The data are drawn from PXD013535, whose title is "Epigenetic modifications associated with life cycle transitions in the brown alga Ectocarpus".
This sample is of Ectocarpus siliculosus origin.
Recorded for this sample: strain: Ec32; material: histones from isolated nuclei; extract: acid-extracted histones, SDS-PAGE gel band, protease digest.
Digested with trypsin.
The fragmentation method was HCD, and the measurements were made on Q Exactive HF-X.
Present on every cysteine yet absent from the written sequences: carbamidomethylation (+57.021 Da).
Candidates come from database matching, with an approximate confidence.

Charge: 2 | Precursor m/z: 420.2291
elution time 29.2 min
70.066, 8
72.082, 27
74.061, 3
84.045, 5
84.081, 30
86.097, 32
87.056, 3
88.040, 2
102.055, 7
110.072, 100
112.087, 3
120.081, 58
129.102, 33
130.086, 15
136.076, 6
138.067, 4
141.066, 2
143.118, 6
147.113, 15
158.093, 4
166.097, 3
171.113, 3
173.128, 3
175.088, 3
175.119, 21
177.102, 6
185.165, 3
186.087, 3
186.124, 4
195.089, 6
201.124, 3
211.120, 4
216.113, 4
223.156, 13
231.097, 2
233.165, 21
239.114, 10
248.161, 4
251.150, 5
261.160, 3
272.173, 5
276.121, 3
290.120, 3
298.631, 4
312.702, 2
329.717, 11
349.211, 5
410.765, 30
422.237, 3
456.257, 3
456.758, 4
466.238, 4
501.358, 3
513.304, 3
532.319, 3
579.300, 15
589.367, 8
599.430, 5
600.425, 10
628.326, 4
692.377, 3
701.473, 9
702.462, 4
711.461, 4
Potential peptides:
- FLTETTK 0.98
Mods: none
Monoisotopic mass: 838.4436 Da
Share of listed intensity explained: 39%
Backbone bonds with an ion: 5 of 6
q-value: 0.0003
From protein: ATP synthase subunit b, chloroplastic (atpG, D1J794)
Location: 120-126
Species: Ectocarpus siliculosus
Order taken from the database: T3-E4
Matched peaks:
ion	m/z
immonium T	74.061
immonium E-18	84.045
immonium K-17	84.081
immonium L/I	86.097
immonium E	102.055
immonium F	120.081
y1-18	129.102
y1-17	130.086
y1	147.113
a2	233.165
y2	248.161
b2	261.160
y3	349.211
y5	579.300
y6	692.377